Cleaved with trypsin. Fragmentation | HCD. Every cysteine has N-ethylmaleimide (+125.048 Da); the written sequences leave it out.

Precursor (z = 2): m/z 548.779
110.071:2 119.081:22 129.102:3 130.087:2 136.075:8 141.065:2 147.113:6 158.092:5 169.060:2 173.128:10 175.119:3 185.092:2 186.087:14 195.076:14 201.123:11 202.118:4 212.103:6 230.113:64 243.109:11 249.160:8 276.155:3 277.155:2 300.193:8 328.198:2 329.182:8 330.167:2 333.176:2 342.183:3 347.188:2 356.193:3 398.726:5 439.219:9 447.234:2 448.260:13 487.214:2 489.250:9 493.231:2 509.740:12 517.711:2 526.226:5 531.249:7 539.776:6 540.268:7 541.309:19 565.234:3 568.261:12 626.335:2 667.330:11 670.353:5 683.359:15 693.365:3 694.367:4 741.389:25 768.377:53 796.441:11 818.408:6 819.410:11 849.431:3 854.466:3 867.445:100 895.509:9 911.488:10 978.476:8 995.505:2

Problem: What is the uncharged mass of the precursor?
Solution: 1095.543 Da; that is (m/z − 1.00728) times 2.

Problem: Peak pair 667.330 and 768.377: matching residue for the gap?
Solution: Taking the difference yields 101.047, in agreement with threonine (T), residue mass 101.048.

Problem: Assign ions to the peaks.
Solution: y1 +K = 147.11, y2 +E = 276.16, y3 +Y = 439.22, y4 +E = 568.26, y5 +V = 667.33, y6 +T = 768.38, y7 +V = 867.45, y8 +Q = 995.51, b2 +TQ = 230.11, b3 +V = 329.18, y1-H2O = 129.10, y1-NH3 = 130.09, y7-H2O = 849.43, y8-NH3 = 978.48, y8-H2O(2+) = 489.25, b2-H2O = 212.10, a2 = 202.12, precursor-H2O(2+) = 539.78, precursor-NH3(2+) = 540.27, int. TVE = 330.17, int. TVEY = 493.23, imm Y = 136.08

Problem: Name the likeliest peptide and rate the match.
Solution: TQVTVEYEK
Probability correct: 99%
Probably mixed in: TVVIGGHSVAR (2+, m/z 548.32): y1 = 175.12, b2 = 201.12, b3 = 300.19, y6 = 626.34, y7 = 683.36, y8 = 796.44, y9 = 895.51